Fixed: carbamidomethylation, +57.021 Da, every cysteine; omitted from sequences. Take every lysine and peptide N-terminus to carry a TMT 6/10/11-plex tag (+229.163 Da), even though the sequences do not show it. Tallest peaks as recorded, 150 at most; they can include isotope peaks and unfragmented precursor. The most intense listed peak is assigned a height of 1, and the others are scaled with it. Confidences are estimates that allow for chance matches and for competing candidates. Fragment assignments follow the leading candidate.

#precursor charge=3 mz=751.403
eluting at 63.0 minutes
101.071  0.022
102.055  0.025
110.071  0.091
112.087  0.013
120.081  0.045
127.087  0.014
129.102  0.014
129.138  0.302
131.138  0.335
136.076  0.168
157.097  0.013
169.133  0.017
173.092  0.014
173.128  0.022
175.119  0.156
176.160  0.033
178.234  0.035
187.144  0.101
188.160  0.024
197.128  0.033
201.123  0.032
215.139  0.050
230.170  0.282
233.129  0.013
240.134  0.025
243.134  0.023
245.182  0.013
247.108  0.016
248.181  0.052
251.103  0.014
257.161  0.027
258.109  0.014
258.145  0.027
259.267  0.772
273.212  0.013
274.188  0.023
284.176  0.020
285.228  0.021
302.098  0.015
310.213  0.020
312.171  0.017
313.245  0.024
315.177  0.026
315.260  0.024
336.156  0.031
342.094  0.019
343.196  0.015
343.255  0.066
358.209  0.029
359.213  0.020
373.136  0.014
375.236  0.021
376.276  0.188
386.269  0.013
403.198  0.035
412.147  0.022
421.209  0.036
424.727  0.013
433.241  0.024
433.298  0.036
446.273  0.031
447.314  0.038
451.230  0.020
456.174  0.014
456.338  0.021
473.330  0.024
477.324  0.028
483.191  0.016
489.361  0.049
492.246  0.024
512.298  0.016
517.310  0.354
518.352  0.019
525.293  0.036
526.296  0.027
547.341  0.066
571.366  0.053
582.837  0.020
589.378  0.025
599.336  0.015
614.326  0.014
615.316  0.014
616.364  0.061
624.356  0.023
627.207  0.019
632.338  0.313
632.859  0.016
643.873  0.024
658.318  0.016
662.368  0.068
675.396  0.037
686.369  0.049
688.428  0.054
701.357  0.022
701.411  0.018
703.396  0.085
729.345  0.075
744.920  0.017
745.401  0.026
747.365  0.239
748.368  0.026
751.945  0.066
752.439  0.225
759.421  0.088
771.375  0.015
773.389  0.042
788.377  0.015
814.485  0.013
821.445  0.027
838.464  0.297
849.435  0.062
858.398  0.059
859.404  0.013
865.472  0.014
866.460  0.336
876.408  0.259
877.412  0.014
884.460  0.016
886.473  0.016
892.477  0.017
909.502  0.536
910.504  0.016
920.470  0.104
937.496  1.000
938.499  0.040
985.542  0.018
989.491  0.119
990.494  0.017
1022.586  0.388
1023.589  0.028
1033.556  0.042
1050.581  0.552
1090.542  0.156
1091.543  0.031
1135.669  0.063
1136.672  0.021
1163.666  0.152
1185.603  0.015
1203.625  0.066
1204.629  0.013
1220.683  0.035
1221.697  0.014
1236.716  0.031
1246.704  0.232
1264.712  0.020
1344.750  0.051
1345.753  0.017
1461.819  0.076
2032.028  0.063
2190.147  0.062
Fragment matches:
m/z 175.12: y1 +R
m/z 274.19: y2 +V
m/z 375.24: y3 +T
m/z 446.27: y4 +A
m/z 517.31: y5 +A
m/z 632.34: y6 +D
m/z 386.27: b1 +R
m/z 616.36: b3 +TE
m/z 703.40: b4 +S
m/z 866.46: b5 +Y
m/z 937.50: b6 +A
m/z 1050.58: b7 +I
m/z 1163.67: b8 +L
m/z 1264.71: b9 +T
m/z 632.86: b9++
m/z 257.16: y2-NH3
m/z 358.21: y3-NH3
m/z 614.33: y6-H2O
m/z 615.32: y6-NH3
m/z 858.40: y8-NH3
m/z 1185.60: y11-NH3
m/z 599.34: b3-NH3
m/z 686.37: b4-NH3
m/z 343.20: b4-H2O++
m/z 849.44: b5-NH3
m/z 424.73: b5-H2O++
m/z 920.47: b6-NH3
m/z 1033.56: b7-NH3
m/z 1246.70: b9-H2O
m/z 744.92: b11-H2O++
m/z 675.40: a4
m/z 838.46: a5
m/z 909.50: a6
m/z 1022.59: a7
m/z 1135.67: a8
m/z 1236.72: a9
m/z 745.40: precursor-H2O+++
m/z 173.09: int AT
m/z 173.13: int TV-CO
m/z 187.14: int LT-CO
m/z 197.13: int LT-H2O
m/z 201.12: int TV
m/z 215.14: int LT
m/z 243.13: int LE
m/z 251.10: int SY
m/z 258.11: int DAA
m/z 102.06: imm(E)
m/z 112.09: imm(R-NH3)
m/z 136.08: imm(Y)
m/z 230.17: tag ion
m/z 129.14: tag reporter
m/z 131.14: tag reporter
m/z 859.40: y8-NH3 M+1
m/z 910.50: a6 M+1
m/z 938.50: b6 M+1
m/z 1023.59: a7 M+1
m/z 1136.67: a8 M+1
Match: RTESYAILTLENDAATVR (confidence 0.90)
Modifications: only the fixed ones
Molecular formula: C94[13C]4H163N26[15N]O33
Theoretical neutral mass: 2251.2011 Da
Explained intensity: 60%
Cleavages seen: 14 of 17
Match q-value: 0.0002

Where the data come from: The origin of the sample is Bacillus subtilis PY79. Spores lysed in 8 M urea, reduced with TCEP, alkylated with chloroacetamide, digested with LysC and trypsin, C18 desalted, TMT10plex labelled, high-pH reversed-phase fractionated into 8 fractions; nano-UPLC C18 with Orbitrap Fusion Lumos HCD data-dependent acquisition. Conditions of this sample: strain: PY79; material: mature spores; extract: high pH reversed-phase peptide fraction; fraction: 2. The peptides come from proteins digested with trypsin.